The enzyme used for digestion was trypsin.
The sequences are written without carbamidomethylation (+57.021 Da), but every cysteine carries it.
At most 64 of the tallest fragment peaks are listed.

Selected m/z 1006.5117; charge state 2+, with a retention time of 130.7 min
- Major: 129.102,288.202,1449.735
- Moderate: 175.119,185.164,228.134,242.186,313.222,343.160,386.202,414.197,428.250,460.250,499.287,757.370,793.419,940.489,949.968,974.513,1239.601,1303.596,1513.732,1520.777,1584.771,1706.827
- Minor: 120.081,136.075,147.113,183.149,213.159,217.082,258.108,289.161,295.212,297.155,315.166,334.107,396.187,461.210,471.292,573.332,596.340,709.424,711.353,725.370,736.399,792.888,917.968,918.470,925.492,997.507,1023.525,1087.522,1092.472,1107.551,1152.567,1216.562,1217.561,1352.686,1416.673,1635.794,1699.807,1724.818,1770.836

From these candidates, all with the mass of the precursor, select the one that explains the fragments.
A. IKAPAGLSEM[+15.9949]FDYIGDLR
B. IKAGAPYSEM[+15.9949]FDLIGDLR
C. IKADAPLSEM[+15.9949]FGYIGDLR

C
Compare the matched b and y ions: 11 for A, 10 for B and 26 for C.

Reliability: confident, 99%
Peaks accounted for:
120.081: Imm-F
136.075: Imm-Y
175.119: y1
217.082: internal SE
242.186: b2
258.108: internal ADA
288.202: y2
295.212: b3-H2O
313.222: b3
315.166: internal KAD
386.202: y3-NH3
428.250: b4
460.250: y4
471.292: a5
499.287: b5
573.332: y5
596.340: b6
709.424: b7
725.370: y13-CH4SO++
736.399: y6
757.370: y13++
792.888: y14++
793.419: y7
917.968: y17-CH4SO++
918.470: y17-CH4SO++ M+1
925.492: b9
940.489: y8
949.968: y17++
974.513: prec-CH4SO++
997.507: prec-H2O++
1023.525: y9-CH4SO
1087.522: y9
1152.567: y10-CH4SO
1216.562: y10
1217.561: y10 M+1
1239.601: y11-CH4SO
1303.596: y11
1352.686: y12-CH4SO
1416.673: y12
1449.735: y13-CH4SO
1513.732: y13
1520.777: y14-CH4SO
1584.771: y14
1635.794: y15-CH4SO
1699.807: y15
1706.827: y16-CH4SO
1724.818: b16
1770.836: y16